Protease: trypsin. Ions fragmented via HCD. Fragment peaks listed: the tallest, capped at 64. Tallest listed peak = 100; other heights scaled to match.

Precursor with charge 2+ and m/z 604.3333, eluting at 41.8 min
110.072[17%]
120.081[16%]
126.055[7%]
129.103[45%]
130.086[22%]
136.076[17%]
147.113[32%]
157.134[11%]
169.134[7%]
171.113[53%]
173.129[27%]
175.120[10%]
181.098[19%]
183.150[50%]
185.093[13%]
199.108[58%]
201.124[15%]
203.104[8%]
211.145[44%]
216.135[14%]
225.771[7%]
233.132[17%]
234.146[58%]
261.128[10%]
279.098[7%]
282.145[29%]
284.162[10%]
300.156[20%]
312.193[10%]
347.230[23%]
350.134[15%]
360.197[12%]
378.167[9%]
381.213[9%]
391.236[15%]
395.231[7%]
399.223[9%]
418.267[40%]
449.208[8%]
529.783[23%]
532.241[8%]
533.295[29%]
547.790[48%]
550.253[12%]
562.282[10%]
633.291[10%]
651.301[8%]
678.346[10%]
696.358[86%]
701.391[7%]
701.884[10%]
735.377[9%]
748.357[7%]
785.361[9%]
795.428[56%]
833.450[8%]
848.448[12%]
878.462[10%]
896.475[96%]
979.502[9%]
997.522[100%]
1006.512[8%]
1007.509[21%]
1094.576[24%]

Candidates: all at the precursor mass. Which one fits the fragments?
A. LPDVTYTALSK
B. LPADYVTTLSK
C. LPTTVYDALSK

Candidate C, LPTTVYDALSK. For the b and y ions, the match counts are 8 for A, 7 for B and 13 for C.

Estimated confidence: near certain
Peak labels: 147.11 -> y1, 234.15 -> y2, 347.23 -> y3, 418.27 -> y4, 533.30 -> y5, 696.36 -> y6, 795.43 -> y7, 896.48 -> y8, 997.52 -> y9, 1094.58 -> y10, 547.79 -> y10 2+, 211.15 -> b2, 312.19 -> b3, 129.10 -> y1-H2O, 130.09 -> y1-NH3, 216.14 -> y2-H2O, 678.35 -> y6-H2O, 878.46 -> y8-H2O, 395.23 -> b4-H2O, 183.15 -> a2, 171.11 -> PT-CO internal, 173.13 -> TV-CO internal, 181.10 -> PT-H2O internal, 185.09 -> TT-H2O internal, 199.11 -> PT internal, 201.12 -> TV internal, 203.10 -> TT internal, 279.10 -> YD internal, 282.15 -> PTT-H2O internal, 300.16 -> PTT internal, 350.13 -> YDA internal, 378.17 -> VYD internal, 399.22 -> PTTV internal, 136.08 -> Imm-Y